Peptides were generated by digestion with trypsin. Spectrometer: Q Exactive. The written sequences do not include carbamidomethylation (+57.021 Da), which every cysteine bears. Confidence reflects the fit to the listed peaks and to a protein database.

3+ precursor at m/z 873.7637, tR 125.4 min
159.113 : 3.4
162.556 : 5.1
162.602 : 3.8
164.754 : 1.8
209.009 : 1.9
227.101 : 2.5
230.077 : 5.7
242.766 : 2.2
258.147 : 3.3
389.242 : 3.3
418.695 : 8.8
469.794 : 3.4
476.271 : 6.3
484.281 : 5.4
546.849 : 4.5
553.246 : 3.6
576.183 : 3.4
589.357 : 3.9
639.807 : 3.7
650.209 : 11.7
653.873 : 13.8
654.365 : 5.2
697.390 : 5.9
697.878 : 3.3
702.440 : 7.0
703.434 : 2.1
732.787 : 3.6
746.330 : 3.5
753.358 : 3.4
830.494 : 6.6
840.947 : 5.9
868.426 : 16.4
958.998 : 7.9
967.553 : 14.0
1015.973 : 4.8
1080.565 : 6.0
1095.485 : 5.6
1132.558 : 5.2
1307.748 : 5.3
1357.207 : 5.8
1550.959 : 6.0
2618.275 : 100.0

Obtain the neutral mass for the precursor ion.
Mass (neutral) 2618.269 Da, computed as (m/z − 1.00728) × 3.

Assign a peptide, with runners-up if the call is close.
NDGSSDKPFFMSPELHQILSIEK (very high, 99%)

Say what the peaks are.
389.242 -> y3, 476.271 -> y4, 589.357 -> y5, 702.440 -> y6, 830.494 -> y7, 967.553 -> y8, 484.281 -> y8²⁺, 653.873 -> y11²⁺, 697.390 -> y12²⁺, 230.077 -> b2, 576.183 -> b6, 1095.485 -> b10, 1015.973 -> b18²⁺, 258.147 -> y2-H2O

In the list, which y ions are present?
y3, y4, y5, y6, y7, y8, y11 and y12.

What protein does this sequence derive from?
Choline transporter-like protein 2 (LOC113050894, A0A6P6KCR1, Carassius auratus), residues 681 to 703; the same sequence is also encoded elsewhere (other genes: 1).